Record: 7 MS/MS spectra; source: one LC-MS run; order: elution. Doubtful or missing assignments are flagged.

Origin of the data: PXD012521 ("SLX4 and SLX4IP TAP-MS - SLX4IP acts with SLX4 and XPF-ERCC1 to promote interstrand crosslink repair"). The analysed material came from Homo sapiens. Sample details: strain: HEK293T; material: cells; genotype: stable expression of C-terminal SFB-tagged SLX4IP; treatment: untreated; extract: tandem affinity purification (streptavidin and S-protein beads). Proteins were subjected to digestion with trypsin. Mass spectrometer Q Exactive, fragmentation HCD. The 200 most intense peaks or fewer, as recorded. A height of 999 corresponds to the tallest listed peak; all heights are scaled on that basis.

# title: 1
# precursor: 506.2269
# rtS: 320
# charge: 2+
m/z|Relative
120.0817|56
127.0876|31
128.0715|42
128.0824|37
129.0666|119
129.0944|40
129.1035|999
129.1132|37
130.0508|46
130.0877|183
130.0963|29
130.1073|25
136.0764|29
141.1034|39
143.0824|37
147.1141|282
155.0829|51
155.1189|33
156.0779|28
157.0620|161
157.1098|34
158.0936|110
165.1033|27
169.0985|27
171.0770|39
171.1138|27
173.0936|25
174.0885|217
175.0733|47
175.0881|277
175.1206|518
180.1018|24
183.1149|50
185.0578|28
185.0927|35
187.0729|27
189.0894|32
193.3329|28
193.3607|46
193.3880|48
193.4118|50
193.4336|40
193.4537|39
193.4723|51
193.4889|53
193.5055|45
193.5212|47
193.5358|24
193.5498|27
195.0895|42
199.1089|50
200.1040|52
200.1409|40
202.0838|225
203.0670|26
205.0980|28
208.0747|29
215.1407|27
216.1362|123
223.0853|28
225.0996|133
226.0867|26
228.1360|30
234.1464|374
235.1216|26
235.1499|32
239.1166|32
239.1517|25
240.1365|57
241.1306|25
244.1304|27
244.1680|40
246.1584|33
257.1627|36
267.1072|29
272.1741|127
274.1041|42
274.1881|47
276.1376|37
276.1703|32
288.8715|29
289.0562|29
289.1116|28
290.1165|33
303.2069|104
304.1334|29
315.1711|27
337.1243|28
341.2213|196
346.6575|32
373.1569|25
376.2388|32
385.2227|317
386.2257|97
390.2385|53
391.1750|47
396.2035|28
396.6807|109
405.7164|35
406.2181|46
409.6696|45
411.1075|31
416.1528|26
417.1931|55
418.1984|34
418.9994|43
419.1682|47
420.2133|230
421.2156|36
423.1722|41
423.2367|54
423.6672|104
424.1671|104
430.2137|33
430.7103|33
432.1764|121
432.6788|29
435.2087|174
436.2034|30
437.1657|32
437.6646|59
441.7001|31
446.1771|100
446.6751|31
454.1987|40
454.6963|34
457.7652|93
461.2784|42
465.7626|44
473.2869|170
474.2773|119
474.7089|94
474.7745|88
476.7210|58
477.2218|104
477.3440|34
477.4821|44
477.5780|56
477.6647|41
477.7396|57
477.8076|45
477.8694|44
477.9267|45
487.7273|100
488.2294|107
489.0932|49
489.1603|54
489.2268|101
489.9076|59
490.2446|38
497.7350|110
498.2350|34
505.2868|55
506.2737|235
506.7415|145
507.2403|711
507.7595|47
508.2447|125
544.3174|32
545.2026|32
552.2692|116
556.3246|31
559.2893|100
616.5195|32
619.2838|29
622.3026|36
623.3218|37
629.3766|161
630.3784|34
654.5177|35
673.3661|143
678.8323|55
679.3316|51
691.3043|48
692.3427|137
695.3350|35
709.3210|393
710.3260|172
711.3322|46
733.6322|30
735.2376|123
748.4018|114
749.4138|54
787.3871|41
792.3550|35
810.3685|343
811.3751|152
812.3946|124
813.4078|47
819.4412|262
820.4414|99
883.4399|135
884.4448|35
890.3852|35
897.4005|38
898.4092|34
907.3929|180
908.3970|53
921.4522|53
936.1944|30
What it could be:
1) NSTW[Oxidation]SGESK 75%
2) something else 25%
Marked peaks: 129.1035 is y1-H2O, 130.0877 is y1-NH3, 147.1141 is y1, 174.0885 is a2, 185.0578 is b2-NH3, 202.0838 is b2, 216.1362 is y2-H2O, 234.1464 is y2, 235.1499 is y2 M+1, 274.1041 is int SGE, 396.6807 is y7-H2O++, 420.2133 is y4, 421.2156 is y4 M+1, 691.3043 is y6-H2O, 709.3210 is y6, 710.3260 is y6 M+1, 711.3322 is y6 M+2, 792.3550 is y7-H2O, 810.3685 is y7, 811.3751 is y7 M+1, 897.4005 is y8, 898.4092 is y8 M+1

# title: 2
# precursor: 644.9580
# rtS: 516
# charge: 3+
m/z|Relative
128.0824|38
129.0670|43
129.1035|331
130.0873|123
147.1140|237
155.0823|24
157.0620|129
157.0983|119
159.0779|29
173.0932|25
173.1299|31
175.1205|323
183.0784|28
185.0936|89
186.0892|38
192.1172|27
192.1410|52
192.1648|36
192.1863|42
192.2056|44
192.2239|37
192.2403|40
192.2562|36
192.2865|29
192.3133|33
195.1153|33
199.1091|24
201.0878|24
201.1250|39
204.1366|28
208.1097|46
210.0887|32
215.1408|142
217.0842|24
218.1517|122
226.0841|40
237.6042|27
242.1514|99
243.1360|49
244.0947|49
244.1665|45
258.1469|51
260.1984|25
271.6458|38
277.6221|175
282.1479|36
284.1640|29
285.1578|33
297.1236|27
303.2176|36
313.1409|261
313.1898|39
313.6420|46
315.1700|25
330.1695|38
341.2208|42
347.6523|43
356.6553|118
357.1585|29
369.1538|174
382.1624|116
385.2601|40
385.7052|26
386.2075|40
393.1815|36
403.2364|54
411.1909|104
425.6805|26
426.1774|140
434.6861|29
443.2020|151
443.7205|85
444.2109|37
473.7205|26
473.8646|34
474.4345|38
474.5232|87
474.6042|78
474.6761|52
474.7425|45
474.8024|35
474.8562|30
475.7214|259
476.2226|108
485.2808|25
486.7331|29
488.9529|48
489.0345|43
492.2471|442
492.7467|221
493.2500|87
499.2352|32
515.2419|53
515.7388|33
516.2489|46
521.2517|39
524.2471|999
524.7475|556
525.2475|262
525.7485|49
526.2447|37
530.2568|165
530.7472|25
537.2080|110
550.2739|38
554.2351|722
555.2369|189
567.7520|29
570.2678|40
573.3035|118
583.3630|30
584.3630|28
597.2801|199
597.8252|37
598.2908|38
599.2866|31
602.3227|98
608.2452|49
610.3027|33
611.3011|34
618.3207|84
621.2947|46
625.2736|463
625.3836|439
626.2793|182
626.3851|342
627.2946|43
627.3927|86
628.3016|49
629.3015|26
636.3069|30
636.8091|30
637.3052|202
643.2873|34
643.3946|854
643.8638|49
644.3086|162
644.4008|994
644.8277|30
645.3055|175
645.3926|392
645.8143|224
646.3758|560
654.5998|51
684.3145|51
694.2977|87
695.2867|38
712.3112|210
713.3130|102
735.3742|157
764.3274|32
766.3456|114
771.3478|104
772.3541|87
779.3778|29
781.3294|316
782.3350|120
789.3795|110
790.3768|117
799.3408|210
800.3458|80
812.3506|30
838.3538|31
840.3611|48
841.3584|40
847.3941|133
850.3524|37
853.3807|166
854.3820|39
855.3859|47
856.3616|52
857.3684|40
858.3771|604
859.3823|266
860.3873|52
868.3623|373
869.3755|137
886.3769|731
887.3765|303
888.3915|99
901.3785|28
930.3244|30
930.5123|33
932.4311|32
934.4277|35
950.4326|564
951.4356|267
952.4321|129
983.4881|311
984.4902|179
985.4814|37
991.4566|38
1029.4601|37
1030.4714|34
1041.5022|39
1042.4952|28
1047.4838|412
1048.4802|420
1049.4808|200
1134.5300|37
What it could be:
1) RN[Ammonia-loss]DGQASSSPPSESM[Oxidation]GQAK 70%
2) something else 30%
Marked peaks: 129.1035 is y1-H2O, 130.0873 is y1-NH3, 147.1140 is y1, 157.0983 is int SP-CO, 159.0779 is int AS, 185.0936 is int SP, 186.0892 is int GQ, 195.1153 is int PP, 201.1250 is y2-NH3, 217.0842 is int SE, 218.1517 is y2, 277.6221 is b5++, 282.1479 is int SPP, 313.1409 is b6++, 313.6420 is b6++ M+1, 347.6523 is b7-H2O++, 356.6553 is b7++, 357.1585 is b7++ M+1, 369.1538 is b3, 386.2075 is y4-NH3, 403.2364 is y4, 411.1909 is int PPSE, 426.1774 is b4, 434.6861 is b9-H2O++, 443.7205 is y9-CH4SO++, 475.7214 is y9++, 476.2226 is y9++ M+1, 492.2471 is y10-CH4SO++, 492.7467 is y10-CH4SO++ M+1, 493.2500 is y10-CH4SO++ M+2, 515.2419 is y10-H2O++, 515.7388 is y10-H2O++ M+1, 524.2471 is y10++, 524.7475 is y10++ M+1, 525.2475 is y10++ M+2, 525.7485 is y10++ M+3, 526.2447 is a5, 537.2080 is b5-NH3, 550.2739 is y5, 554.2351 is b5, 555.2369 is b5 M+1, 573.3035 is y6-CH4SO, 597.2801 is a6, 608.2452 is b6-NH3, 625.2736 is b6, 626.2793 is b6 M+1, 637.3052 is y6, 684.3145 is a7, 694.2977 is b7-H2O, 695.2867 is b7-NH3, 712.3112 is b7, 713.3130 is b7 M+1, 766.3456 is y7, 771.3478 is a8, 772.3541 is a8 M+1, 781.3294 is b8-H2O, 782.3350 is b8-H2O M+1, 789.3795 is y8-CH4SO, 799.3408 is b8, 800.3458 is b8 M+1, 840.3611 is y17++, 853.3807 is y8, 854.3820 is y8 M+1, 858.3771 is a9, 859.3823 is a9 M+1, 860.3873 is a9 M+2, 868.3623 is b9-H2O, 886.3769 is b9, 887.3765 is b9 M+1, 932.4311 is y9-H2O, 950.4326 is y9, 951.4356 is y9 M+1, 952.4321 is y9 M+2, 983.4881 is y10-CH4SO, 984.4902 is y10-CH4SO M+1, 1047.4838 is y10, 1048.4802 is y10 M+1, 1049.4808 is y10 M+2, 1134.5300 is y11

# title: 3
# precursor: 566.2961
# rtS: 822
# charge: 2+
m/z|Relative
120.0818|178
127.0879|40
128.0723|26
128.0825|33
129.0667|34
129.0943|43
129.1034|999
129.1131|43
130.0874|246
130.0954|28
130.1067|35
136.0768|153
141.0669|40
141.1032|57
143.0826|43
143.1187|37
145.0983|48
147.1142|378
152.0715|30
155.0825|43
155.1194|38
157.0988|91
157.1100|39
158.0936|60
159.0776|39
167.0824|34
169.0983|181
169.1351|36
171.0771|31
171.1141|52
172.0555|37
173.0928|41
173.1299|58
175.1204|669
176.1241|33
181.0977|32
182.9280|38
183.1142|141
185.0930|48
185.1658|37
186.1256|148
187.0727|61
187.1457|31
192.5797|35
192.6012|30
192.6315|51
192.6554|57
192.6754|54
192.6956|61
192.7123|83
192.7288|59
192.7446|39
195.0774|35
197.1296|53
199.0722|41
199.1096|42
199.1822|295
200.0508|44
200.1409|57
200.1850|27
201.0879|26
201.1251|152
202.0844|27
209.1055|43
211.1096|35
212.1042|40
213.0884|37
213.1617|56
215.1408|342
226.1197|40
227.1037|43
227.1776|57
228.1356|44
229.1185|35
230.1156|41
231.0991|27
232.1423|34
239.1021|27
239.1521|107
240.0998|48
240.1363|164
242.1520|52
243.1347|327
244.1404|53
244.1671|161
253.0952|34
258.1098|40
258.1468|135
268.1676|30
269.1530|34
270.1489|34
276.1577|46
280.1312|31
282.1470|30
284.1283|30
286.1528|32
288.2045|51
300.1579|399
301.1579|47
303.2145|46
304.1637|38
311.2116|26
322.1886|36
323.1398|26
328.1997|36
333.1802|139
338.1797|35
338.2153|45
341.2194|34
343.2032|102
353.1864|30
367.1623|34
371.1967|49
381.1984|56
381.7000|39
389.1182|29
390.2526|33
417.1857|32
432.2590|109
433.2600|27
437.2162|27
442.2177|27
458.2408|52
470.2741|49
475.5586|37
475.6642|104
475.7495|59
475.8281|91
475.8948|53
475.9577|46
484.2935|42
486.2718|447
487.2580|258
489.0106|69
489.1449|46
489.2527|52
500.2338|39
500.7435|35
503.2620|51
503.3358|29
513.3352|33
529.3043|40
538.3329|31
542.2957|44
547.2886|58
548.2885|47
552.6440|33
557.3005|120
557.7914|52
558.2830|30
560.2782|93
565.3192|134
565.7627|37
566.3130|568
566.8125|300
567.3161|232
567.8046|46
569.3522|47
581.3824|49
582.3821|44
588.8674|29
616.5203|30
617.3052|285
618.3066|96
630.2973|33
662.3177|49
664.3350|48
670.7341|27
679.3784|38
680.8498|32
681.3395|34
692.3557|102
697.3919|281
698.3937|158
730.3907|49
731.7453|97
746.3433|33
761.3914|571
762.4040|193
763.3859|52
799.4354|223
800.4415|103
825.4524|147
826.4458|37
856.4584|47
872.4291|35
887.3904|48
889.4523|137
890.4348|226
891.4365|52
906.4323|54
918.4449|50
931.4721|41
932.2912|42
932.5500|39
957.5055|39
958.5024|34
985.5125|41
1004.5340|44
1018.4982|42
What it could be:
1) LEGAPATM[Oxidation]TPK 70%
2) something else 30%
Marked peaks: 129.1034 is y1-H2O, 130.0874 is y1-NH3, 147.1142 is y1, 215.1408 is a2, 226.1197 is int GAP, 240.0998 is int EGA-H2O, 240.1363 is int APA, 243.1347 is b2, 244.1404 is b2 M+1, 244.1671 is y2, 258.1098 is int EGA, 270.1489 is int PAT, 282.1470 is b3-H2O, 300.1579 is b3, 301.1579 is b3 M+1, 343.2032 is a4, 353.1864 is b4-H2O, 371.1967 is b4, 381.1984 is y7++, 381.7000 is y7++ M+1, 417.1857 is int PATM[Oxidation], 500.7435 is y10-H2O++, 529.3043 is y5-CH4SO, 664.3350 is y6, 697.3919 is y7-CH4SO, 698.3937 is y7-CH4SO M+1, 761.3914 is y7, 825.4524 is y9-CH4SO, 872.4291 is y9-NH3, 889.4523 is y9, 1018.4982 is y10

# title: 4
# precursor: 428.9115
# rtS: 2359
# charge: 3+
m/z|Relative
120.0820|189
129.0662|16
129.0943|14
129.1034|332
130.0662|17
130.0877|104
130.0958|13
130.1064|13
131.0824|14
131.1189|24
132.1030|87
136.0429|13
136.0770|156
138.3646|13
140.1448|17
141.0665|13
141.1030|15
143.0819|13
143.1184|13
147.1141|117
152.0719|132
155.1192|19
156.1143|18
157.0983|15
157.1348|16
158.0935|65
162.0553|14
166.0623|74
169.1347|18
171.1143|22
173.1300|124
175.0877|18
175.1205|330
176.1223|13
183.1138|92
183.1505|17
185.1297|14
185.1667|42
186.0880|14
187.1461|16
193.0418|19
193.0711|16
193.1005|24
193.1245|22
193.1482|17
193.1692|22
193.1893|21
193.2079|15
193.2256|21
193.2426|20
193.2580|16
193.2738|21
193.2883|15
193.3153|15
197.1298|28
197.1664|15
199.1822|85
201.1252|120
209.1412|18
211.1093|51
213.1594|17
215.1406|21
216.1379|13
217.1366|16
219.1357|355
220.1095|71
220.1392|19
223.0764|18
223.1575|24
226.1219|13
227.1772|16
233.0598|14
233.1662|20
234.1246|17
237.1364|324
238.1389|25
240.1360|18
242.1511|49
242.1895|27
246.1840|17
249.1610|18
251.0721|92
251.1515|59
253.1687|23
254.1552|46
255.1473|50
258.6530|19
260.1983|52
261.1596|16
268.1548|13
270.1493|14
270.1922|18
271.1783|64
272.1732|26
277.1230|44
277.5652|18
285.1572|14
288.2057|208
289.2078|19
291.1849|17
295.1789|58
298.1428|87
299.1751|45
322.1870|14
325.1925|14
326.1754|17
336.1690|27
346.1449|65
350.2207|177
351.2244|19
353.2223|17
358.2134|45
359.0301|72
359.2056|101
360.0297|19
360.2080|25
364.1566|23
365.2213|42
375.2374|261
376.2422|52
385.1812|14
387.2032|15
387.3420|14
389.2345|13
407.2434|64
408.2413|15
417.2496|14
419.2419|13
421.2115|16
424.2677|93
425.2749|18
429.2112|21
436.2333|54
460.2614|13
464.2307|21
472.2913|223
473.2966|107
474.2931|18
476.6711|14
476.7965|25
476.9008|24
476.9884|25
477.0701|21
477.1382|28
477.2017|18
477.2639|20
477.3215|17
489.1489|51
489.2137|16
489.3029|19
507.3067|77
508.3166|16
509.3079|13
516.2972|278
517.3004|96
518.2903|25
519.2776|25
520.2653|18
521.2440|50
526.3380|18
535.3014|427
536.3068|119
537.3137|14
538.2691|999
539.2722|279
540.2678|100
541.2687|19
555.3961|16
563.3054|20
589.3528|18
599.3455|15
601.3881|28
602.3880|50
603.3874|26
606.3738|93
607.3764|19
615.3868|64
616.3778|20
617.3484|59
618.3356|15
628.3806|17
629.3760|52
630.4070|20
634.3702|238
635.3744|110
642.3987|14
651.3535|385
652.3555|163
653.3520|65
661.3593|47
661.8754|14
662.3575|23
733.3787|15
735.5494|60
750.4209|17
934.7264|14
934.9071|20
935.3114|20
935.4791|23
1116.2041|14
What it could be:
1) VHIGQVIM[Dioxidation]SIR 90%
Marked peaks: 143.1184 is int IG-CO, 158.0935 is y1-NH3, 171.1143 is int IG, 173.1300 is int SI-CO, 175.1205 is y1, 176.1223 is y1 M+1, 183.1138 is int SI-H2O, 185.1667 is int VI-CO, 186.0880 is int GQ, 201.1252 is int SI, 209.1412 is a2, 213.1594 is int VI, 223.0764 is int M[Dioxidation]S-CO, 223.1575 is int HI-CO, 233.0598 is int M[Dioxidation]S-H2O, 237.1364 is b2, 238.1389 is b2 M+1, 251.0721 is int M[Dioxidation]S, 251.1515 is int HI, 268.1548 is b5++, 270.1922 is y2-H2O, 271.1783 is y2-NH3, 277.1230 is int IM[Dioxidation], 285.1572 is int GQV, 288.2057 is y2, 289.2078 is y2 M+1, 299.1751 is int IGQ, 346.1449 is int IM[Dioxidation]S-H2O, 350.2207 is b3, 351.2244 is b3 M+1, 358.2134 is y3-NH3, 364.1566 is int IM[Dioxidation]S, 375.2374 is y3, 376.2422 is y3 M+1, 389.2345 is b4-H2O, 407.2434 is b4, 436.2333 is int HIGQ, 507.3067 is a5, 521.2440 is y4-NH3, 535.3014 is b5, 536.3068 is b5 M+1, 537.3137 is b5 M+2, 538.2691 is y4, 539.2722 is y4 M+1, 606.3738 is a6, 607.3764 is a6 M+1, 617.3484 is b6-NH3, 634.3702 is b6, 635.3744 is b6 M+1, 651.3535 is y5, 652.3555 is y5 M+1, 750.4209 is y6

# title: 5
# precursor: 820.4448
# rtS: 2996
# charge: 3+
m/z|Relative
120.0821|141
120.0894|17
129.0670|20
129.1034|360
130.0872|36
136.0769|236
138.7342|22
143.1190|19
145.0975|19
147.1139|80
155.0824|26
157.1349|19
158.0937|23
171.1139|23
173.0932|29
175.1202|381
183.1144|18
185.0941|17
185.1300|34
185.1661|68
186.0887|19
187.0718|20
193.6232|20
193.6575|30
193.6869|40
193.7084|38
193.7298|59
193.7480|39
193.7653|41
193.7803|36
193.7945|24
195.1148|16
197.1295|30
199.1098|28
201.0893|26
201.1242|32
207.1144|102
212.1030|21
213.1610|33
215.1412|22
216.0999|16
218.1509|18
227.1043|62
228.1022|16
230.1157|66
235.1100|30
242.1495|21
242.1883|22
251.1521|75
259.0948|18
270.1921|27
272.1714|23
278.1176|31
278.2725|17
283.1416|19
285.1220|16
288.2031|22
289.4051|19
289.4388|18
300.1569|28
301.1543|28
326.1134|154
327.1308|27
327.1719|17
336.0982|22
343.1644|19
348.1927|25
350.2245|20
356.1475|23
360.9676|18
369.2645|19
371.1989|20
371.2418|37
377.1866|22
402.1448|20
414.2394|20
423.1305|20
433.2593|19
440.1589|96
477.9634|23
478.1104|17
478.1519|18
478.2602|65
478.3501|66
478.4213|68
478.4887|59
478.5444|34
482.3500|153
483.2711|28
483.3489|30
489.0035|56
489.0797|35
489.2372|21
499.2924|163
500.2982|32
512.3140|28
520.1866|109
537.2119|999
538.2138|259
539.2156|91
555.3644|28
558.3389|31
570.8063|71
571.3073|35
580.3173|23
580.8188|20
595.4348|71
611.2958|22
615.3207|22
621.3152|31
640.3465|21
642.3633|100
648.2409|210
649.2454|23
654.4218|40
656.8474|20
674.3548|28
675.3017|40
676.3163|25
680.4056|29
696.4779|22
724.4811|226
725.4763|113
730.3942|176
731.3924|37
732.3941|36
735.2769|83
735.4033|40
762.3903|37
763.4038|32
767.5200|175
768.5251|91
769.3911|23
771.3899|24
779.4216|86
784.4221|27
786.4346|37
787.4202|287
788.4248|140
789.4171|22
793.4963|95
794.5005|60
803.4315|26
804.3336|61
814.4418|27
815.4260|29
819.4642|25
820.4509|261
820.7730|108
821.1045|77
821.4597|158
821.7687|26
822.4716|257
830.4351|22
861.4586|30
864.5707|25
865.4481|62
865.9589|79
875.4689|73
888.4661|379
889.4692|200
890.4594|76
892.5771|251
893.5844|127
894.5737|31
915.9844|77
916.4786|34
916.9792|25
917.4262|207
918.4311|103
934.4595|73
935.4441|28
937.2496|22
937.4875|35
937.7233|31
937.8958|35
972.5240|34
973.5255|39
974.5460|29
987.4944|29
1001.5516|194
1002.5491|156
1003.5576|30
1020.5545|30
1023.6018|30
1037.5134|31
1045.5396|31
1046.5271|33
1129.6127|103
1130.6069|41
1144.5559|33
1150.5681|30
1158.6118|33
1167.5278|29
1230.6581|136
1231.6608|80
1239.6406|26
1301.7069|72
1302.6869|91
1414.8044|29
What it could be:
1) KGDSSAEELKLATQLTGP[Oxidation]VM[Oxidation]PVR 70%
2) something else 30%
Marked peaks: 158.0937 is y1-NH3, 175.1202 is y1, 283.1416 is b3-H2O, 301.1543 is b3, 371.2418 is y3, 414.2394 is int LATQ, 570.8063 is b11-H2O++, 571.3073 is b11-H2O++ M+1, 615.3207 is b12++, 656.8474 is b13-H2O++, 675.3017 is b7, 730.3942 is y6, 731.3924 is y6 M+1, 786.4346 is b15++, 787.4202 is y7, 788.4248 is y7 M+1, 804.3336 is b8, 814.4418 is precursor-H2O+++, 865.4481 is b17++, 888.4661 is y8, 889.4692 is y8 M+1, 917.4262 is b9, 918.4311 is b9 M+1, 1001.5516 is y9, 1002.5491 is y9 M+1, 1003.5576 is y9 M+2, 1045.5396 is b10, 1129.6127 is y10, 1130.6069 is a11, 1158.6118 is b11, 1230.6581 is y11, 1231.6608 is y11 M+1, 1301.7069 is y12

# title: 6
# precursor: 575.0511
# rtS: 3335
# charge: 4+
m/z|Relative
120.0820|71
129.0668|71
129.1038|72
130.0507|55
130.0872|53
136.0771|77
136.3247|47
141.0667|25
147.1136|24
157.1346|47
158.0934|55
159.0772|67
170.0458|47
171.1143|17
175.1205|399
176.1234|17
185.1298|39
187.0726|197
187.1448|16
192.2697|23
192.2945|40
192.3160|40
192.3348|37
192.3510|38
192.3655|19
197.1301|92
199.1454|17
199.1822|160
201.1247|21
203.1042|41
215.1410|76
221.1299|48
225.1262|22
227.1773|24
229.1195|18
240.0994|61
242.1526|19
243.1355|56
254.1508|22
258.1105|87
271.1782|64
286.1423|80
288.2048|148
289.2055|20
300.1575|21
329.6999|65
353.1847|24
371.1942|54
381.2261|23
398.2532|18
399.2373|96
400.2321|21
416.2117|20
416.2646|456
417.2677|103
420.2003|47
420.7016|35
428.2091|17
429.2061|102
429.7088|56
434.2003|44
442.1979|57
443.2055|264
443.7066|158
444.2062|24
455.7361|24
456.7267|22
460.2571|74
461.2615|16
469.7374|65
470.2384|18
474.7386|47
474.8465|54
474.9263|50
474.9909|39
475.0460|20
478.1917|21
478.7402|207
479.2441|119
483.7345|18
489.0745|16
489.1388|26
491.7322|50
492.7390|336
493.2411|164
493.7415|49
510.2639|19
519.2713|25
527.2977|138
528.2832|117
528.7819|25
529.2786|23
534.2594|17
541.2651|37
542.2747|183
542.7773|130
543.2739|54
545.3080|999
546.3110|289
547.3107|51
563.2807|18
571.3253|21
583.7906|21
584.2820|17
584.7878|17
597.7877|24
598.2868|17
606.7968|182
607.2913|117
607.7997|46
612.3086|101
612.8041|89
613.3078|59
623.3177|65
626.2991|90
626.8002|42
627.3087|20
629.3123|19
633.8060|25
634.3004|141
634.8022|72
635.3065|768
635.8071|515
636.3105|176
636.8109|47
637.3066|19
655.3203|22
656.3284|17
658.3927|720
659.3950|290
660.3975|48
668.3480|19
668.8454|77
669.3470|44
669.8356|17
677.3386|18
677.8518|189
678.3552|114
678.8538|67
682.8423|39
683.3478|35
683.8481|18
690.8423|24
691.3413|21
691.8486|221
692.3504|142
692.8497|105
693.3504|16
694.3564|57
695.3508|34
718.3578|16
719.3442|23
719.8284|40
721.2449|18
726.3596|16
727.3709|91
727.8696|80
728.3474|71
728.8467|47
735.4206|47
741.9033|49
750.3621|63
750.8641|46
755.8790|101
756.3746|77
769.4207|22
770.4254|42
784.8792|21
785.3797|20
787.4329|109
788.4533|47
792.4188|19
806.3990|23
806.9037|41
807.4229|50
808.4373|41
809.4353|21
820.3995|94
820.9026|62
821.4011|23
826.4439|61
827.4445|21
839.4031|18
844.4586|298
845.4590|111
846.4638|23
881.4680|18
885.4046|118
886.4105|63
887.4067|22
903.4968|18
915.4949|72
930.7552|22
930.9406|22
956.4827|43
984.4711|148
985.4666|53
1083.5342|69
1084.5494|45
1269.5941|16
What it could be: none found

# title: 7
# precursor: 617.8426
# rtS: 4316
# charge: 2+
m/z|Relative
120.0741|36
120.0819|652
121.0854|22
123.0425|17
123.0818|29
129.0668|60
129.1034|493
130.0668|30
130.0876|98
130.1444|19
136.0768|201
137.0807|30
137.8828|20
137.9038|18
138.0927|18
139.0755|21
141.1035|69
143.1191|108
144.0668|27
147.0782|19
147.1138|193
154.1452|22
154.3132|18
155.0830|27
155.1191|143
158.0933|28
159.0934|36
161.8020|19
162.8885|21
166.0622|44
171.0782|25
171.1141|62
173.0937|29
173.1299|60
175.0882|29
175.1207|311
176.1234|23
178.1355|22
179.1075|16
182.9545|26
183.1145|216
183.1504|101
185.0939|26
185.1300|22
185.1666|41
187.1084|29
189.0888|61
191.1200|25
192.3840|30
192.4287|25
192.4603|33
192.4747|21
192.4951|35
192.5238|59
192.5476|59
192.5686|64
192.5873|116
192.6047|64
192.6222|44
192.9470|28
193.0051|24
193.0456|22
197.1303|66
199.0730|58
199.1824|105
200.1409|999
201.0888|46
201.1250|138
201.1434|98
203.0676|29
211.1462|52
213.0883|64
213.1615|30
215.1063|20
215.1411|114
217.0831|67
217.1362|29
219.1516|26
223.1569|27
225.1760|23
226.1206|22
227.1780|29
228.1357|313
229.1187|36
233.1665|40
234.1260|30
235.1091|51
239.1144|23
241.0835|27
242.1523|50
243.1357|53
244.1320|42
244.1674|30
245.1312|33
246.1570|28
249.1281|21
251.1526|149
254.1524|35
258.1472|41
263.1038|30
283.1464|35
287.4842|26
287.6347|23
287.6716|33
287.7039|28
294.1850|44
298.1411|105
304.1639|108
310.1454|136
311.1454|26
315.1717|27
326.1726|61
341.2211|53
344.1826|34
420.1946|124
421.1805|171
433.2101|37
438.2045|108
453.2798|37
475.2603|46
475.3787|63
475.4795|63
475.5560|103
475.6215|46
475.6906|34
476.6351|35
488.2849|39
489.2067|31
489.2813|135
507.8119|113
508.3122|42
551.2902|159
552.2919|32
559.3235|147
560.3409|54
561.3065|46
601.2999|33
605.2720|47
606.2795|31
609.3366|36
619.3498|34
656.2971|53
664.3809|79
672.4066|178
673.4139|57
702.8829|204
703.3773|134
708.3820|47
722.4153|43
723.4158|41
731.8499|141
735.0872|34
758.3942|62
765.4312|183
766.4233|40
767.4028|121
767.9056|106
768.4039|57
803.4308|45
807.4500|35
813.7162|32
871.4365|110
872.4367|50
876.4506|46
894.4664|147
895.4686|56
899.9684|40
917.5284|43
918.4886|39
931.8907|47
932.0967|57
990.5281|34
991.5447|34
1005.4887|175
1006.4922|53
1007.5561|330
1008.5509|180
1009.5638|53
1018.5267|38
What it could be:
1) NILETLLQM[Dioxidation]K 90%
Marked peaks: 129.1034 is y1-H2O, 130.0876 is y1-NH3, 147.1138 is y1, 200.1409 is a2, 201.1434 is a2 M+1, 228.1357 is b2, 310.1454 is y2, 311.1454 is y2 M+1, 326.1726 is int LET-H2O, 341.2211 is b3, 344.1826 is int LET, 420.1946 is y3-H2O, 421.1805 is y3-NH3, 438.2045 is y3, 551.2902 is y4, 552.2919 is y4 M+1, 609.3366 is precursor-NH3++, 664.3809 is y5, 876.4506 is y7-H2O, 894.4664 is y7, 895.4686 is y7 M+1, 990.5281 is y8-NH3, 1007.5561 is y8, 1008.5509 is y8 M+1